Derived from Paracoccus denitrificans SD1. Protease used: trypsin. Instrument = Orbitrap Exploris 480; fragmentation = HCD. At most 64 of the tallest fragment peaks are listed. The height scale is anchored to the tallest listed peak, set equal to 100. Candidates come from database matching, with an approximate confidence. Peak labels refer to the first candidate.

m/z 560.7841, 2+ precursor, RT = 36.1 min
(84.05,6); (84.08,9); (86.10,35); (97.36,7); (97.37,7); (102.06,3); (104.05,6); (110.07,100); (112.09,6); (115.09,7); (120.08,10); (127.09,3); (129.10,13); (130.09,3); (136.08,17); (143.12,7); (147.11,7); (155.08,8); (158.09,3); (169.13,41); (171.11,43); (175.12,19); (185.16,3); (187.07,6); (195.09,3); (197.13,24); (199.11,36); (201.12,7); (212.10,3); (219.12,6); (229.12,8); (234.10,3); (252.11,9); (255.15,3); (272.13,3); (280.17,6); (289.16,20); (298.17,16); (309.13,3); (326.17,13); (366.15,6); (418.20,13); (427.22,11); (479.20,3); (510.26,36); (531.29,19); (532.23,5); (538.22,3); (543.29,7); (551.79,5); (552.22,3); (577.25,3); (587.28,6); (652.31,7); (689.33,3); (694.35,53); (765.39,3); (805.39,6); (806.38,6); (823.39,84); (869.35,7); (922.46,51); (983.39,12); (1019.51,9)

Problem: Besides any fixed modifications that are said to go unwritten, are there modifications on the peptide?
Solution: No, there is none to report.

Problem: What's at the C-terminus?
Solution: The residue is arginine (R).

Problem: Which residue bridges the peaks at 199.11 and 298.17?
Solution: The gap amounts to 99.06; the matching residue is valine (V) at residue mass 99.07.

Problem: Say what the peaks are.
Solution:
- y1, 175.12
- y2, 289.16
- y3, 418.20
- y4, 531.29
- y5, 694.35
- y6, 823.39
- y7, 922.46
- y8, 1019.51
- y8^2, 510.26
- b2, 199.11
- b3, 298.17
- b4, 427.22
- y1-NH3, 158.09
- y2-NH3, 272.13
- y6-H2O, 805.39
- b3-H2O, 280.17
- a2, 171.11
- internal PV-CO, 169.13
- internal PV, 197.13
- internal VE-CO, 201.12
- internal VE, 229.12
- internal PVE, 326.17
- Imm-E-H2O, 84.05
- Imm-L/I, 86.10
- Imm-E, 102.06
- Imm-R-NH3, 112.09
- Imm-Y, 136.08

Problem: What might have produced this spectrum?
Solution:
1) TPVEYLENR - 99%